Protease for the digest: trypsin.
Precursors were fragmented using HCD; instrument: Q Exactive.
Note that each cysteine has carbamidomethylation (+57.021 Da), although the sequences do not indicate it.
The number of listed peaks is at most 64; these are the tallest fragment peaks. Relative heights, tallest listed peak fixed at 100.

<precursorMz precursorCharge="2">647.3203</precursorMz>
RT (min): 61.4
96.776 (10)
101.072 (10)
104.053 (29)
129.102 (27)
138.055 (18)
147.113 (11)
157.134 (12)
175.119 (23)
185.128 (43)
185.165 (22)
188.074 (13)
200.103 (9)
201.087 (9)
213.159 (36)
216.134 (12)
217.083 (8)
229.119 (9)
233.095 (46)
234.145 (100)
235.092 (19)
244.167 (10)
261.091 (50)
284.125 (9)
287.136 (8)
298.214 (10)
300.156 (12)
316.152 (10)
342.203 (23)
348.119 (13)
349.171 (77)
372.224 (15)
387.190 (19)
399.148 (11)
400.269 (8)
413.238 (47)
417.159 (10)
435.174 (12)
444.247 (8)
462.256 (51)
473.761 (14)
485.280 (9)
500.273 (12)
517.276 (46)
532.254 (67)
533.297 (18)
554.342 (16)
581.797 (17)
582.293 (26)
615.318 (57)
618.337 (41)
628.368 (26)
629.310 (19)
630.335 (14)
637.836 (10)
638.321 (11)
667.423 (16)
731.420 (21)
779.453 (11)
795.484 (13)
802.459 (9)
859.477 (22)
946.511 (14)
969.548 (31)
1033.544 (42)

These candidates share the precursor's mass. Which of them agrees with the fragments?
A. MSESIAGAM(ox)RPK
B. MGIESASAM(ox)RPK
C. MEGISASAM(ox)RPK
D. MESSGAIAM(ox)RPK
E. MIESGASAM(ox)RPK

Option D, MESSGAIAM(ox)RPK. Matched b and y ions: 9 for A, 5 for B, 8 for C, 14 for D and 5 for E.

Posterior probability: 99%
Fragment assignments:
mz,ion
104.05,imm M
129.10,y1-H2O
147.11,y1
233.10,a2
244.17,y2
261.09,b2
348.12,b3
400.27,y3
473.76,y9 2+
485.28,y10-CH4SO 2+
517.28,y10 2+
554.34,y5-CH4SO
581.80,y11 2+
615.32,prec-CH4SO 2+
618.34,y5
638.32,prec-H2O 2+
667.42,y6-CH4SO
731.42,y6
795.48,y8-CH4SO
802.46,y7
859.48,y8
946.51,y9
969.55,y10-CH4SO
1033.54,y10